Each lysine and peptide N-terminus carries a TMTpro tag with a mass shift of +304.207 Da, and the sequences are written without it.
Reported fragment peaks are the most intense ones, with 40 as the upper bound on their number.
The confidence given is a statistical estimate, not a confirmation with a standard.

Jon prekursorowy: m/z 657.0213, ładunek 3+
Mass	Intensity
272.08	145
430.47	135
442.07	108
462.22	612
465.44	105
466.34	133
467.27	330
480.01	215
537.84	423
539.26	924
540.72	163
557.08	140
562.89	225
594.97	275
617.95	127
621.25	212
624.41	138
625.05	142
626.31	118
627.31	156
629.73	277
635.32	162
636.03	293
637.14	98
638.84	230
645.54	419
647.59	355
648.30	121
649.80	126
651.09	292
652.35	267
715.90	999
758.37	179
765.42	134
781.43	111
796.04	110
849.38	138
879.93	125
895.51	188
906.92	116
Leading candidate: HVATM(ox)VDNELPGLPR [firm]
Modifications: oxidation on M5
Protein match: DNA-directed RNA polymerase II subunit RPB1 (Polr2a, P08775)
Organism: Mus musculus
Observed mass: 1968.042 Da
Termini: one end was not made by the enzyme
Stretches of unproven order: H1-D7, P11-L13, P14-R15
Peak labels:
- 272.08: y2
- 442.07: b1 or y4
- 537.84: b7++
- 539.26: y5
- 594.97: b8++
- 635.32: y6-NH3
- 652.35: y6
- 715.90: b10++
- 781.43: y7
- 849.38: b13++
- 895.51: y8

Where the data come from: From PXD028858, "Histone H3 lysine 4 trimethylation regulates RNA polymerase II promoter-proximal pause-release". The sample was sourced from Mus musculus. Recorded for this sample: strain: E14 embryonic stem cells, DPY30-mAID; material: cells; extract: immunoprecipitate; mixed conditions: vehicle (DMSO) 0 h and auxin 8 h; anti-RNA polymerase II and IgG control pull-downs. The enzyme used for digestion was trypsin. For these measurements the instrument was Orbitrap Fusion Lumos and fragmentation was done by CID. Expect fragment mass errors of up to 0.5 m/z.